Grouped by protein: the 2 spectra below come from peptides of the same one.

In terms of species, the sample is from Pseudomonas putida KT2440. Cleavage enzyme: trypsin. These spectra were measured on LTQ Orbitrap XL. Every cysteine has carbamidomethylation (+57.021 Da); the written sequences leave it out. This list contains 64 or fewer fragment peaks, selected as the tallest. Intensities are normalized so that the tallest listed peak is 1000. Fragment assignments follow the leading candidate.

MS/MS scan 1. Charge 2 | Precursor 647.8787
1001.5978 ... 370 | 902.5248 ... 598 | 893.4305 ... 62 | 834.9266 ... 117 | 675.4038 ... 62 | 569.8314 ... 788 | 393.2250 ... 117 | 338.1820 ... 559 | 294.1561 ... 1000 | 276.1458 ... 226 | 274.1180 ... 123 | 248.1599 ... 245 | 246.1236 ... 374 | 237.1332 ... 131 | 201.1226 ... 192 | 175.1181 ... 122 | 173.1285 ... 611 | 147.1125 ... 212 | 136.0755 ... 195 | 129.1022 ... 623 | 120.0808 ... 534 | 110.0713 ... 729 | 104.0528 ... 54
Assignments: {"147.1125": "y1 +K", "248.1599": "y2 +T", "675.4038": "y7", "902.5248": "y9 +NL", "1001.5978": "y10 +V", "569.8314": "y11++ +H", "294.1561": "b3 +GVH", "393.2250": "b4 +V", "276.1458": "b3-H2O", "129.1022": "a2", "173.1285": "int LS-CO", "201.1226": "int LS", "237.1332": "int VH", "110.0713": "immonium H"}
Top hit: GVHVNLSGIGLTK
P(correct): 0.99

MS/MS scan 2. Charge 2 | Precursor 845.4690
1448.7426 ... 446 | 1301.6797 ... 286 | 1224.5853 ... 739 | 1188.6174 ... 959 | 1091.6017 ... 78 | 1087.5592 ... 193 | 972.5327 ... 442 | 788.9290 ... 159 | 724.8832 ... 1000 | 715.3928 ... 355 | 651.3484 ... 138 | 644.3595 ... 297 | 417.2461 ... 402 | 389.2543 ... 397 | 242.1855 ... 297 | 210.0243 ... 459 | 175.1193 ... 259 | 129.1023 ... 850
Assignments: {"175.1193": "y1 +R", "644.3595": "y5", "715.3928": "y6 +A", "972.5327": "y8 +KE", "1087.5592": "y9 +D", "1188.6174": "y10 +T", "1301.6797": "y11 +I", "651.3484": "y11++", "1448.7426": "y12 +F", "724.8832": "y12++", "788.9290": "y13++ +K", "242.1855": "b2 +IK", "389.2543": "b3 +F"}
Top hit: IKFITDKEAPLMQR
P(correct): 0.99

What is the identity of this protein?
Iron(III) iron ABC transporter, periplasmic iron-binding protein (fbpA, Q88CI5).

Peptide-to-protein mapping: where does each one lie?
IKFITDKEAPLMQR (52-65), GVHVNLSGIGLTK (245-257).

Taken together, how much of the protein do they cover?
27 of 333 residues covered (8%).